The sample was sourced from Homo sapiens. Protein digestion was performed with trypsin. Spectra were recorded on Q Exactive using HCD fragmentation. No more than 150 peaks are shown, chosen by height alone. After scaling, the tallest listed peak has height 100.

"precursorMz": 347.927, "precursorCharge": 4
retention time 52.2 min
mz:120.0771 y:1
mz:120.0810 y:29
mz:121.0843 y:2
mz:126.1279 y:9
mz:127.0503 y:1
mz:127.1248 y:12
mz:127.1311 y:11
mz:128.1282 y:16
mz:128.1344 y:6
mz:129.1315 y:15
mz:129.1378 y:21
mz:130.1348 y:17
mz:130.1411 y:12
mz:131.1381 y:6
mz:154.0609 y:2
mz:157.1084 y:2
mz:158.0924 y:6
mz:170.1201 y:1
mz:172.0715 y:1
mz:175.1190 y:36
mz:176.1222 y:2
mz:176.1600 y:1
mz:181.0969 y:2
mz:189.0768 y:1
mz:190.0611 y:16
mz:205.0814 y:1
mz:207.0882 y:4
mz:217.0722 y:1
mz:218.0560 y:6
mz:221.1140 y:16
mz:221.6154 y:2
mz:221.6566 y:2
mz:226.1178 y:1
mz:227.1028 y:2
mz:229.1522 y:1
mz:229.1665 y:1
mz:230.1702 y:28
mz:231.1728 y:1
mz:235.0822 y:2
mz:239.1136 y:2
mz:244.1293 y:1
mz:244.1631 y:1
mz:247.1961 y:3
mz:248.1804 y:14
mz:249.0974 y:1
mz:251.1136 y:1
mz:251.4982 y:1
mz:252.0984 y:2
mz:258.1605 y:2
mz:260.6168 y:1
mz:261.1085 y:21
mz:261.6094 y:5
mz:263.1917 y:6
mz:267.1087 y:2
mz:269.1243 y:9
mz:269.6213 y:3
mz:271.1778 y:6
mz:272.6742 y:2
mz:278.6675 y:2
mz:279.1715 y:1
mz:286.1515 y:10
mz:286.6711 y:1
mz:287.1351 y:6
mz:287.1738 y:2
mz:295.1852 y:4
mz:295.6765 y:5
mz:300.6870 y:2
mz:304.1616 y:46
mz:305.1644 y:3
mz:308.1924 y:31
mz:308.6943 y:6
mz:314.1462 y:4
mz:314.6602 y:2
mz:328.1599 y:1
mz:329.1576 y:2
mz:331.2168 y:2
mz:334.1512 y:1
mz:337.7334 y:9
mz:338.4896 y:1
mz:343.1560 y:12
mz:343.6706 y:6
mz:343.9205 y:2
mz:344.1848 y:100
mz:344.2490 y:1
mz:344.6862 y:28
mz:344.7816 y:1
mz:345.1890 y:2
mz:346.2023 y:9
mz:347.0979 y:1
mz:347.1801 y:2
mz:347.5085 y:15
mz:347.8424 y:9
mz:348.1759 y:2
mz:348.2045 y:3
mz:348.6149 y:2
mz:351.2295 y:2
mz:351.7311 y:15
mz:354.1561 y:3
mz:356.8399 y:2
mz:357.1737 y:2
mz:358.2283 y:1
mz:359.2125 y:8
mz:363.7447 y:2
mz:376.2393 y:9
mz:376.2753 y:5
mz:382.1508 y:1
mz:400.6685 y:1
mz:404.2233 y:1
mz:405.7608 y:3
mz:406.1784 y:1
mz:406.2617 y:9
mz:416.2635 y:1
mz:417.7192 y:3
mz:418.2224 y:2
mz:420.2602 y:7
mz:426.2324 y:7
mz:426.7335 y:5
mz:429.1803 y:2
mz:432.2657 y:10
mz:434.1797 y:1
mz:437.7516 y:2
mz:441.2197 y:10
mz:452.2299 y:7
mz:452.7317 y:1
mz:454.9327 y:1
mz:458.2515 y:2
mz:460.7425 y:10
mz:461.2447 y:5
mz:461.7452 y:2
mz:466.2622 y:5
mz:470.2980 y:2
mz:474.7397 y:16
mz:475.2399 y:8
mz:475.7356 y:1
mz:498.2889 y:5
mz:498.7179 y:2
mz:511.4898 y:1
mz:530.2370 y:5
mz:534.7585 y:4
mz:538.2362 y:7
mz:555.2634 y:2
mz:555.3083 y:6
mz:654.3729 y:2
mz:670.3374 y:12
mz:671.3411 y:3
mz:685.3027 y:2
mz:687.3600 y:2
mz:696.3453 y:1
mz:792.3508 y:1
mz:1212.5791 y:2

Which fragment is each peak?
175.1190 (y_1), 304.1616 (y_2), 441.2197 (y_3), 221.1140 (y_3^2), 555.2634 (y_4), 359.2125 (b_1), 258.1605 (b_2^2), 286.6711 (b_3^2), 687.3600 (b_4), 344.1848 (b_4^2), 417.7192 (b_5^2), 474.7397 (b_6^2), 157.1084 (y_1-H2O), 158.0924 (y_1-NH3), 286.1515 (y_2-H2O), 287.1351 (y_2-NH3), 538.2362 (y_4-NH3), 269.6213 (y_4-NH3^2), 685.3027 (y_5-NH3), 343.1560 (y_5-NH3^2), 400.6685 (y_6-NH3^2), 429.1803 (y_7-NH3^2), 498.2889 (b_2-NH3), 555.3083 (b_3-NH3), 670.3374 (b_4-NH3), 534.7585 (b_7-NH3^2), 331.2168 (a_1), 343.6706 (p-NH3^4), 239.1136 (int(HE-CO)), 249.0974 (int(HE-H2O)), 267.1087 (int(HE)), 329.1576 (int(RGD)), 120.0810 (immonium F), 230.1702 (whole tag), 126.1279 (reporter ion), 127.1248 (reporter ion), 127.1311 (reporter ion), 128.1282 (reporter ion), 128.1344 (reporter ion), 129.1315 (reporter ion), 129.1378 (reporter ion), 130.1348 (reporter ion), 130.1411 (reporter ion), 131.1381 (reporter ion), 121.0843 (immonium F isotope), 176.1222 (y_1 isotope), 221.6154 (y_3^2 isotope), 231.1728 (whole tag isotope), 305.1644 (y_2 isotope), 343.9205 (p-NH3^4 isotope), 344.6862 (b_4^2 isotope), 345.1890 (b_4^2 2nd isotope), 418.2224 (b_5^2 isotope), 475.2399 (b_6^2 isotope), 671.3411 (b_4-NH3 isotope)

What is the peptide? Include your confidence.
1. (+229.16)-ERGDFNHER - confident

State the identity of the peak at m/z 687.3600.
At m/z 687.3600 the ion is b_4, which denotes the first 4 residues (ERGD), charge 1+.

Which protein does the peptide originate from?
Sodium/potassium-transporting ATPase subunit beta-1 (ATP1B1, P05026), residues 135 to 143.